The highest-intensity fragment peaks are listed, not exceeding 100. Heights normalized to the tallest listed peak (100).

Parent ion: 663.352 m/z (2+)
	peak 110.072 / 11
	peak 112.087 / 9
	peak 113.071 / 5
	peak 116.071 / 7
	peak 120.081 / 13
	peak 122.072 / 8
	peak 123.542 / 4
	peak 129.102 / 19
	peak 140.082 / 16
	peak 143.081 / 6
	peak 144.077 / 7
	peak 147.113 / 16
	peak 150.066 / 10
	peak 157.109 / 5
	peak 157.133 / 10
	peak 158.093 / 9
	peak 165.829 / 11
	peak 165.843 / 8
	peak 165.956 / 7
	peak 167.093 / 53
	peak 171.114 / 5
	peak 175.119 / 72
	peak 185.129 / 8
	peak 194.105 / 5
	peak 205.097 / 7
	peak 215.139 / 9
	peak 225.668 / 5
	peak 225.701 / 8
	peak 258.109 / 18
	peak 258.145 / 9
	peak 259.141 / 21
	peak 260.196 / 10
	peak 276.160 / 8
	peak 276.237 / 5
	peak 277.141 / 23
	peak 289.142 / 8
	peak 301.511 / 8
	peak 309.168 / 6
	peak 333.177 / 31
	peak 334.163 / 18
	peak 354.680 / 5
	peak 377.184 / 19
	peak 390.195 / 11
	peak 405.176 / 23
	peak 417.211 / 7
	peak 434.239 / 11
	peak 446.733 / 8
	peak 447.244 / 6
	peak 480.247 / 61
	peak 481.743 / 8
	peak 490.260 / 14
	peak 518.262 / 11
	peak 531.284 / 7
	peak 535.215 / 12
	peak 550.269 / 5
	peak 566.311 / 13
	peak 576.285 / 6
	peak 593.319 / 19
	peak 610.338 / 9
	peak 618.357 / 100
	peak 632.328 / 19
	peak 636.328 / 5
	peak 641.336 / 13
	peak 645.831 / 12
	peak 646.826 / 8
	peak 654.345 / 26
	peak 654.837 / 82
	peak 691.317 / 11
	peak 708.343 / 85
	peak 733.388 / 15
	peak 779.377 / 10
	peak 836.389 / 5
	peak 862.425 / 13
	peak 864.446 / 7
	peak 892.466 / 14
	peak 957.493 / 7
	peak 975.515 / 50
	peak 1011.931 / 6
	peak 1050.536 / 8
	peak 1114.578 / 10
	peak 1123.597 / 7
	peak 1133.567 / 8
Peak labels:
  110.072 imm. H
  112.087 imm. R-17
  157.109 y1-18
  157.133 int AI-28
  158.093 y1-17
  167.093 a1
  175.119 y1
  185.129 int AI
  259.141 y2-17
  333.177 b2-18
  334.163 b2-17
  354.680 b5(2+)
  390.195 b6(2+)
  417.211 y4-17
  434.239 y4
  446.733 b7(2+)
  447.244 b3-17
  481.743 b8-17(2+)
  490.260 b8(2+)
  566.311 y10(2+)
  576.285 b10(2+)
  593.319 b4
  618.357 y6
  654.345 precursor-18(2+)
  654.837 precursor-17(2+)
  691.317 b5-17
  708.343 b5
  733.388 y7
  779.377 b6
  862.425 y8
  892.466 b7
  957.493 y9-18
  975.515 y9
  1050.536 b9
  1114.578 y10-17
  1133.567 b10-18
Top hit: (cam)-HRLEDAISATR, fair, 70%; H(cam)RLEDAISATR, speculative, 20%
From protein: Chaperonin GroEL (groL, A0ABY6IDB0) | Neutral mass: 1324.689 Da

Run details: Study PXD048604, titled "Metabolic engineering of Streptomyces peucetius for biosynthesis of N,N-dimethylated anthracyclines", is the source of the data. Sample species: Streptomyces peucetius subsp. caesius. Enzyme: trypsin. For these measurements the instrument was Q Exactive HF and fragmentation was done by HCD.